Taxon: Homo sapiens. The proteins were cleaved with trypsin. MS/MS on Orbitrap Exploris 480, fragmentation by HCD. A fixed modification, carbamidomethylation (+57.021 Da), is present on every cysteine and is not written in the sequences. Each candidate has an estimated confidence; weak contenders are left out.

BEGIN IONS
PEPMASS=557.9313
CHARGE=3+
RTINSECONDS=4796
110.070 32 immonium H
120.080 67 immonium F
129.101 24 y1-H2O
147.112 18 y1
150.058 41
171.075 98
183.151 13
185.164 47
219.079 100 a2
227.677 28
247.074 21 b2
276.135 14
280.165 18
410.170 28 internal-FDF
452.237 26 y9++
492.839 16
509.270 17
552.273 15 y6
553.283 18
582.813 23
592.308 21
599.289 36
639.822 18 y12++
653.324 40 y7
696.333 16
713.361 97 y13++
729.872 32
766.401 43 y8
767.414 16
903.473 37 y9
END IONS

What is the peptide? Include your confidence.
DMFDFLHLTGGGYAK
Probability: 99%
Competing matches: nothing close

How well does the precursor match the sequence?
m/z calculated: 557.9327. Resulting error: -2.5 ppm.

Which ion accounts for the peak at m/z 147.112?
Peak at m/z 147.112, assigned y1: the last residue (K), charge 1+.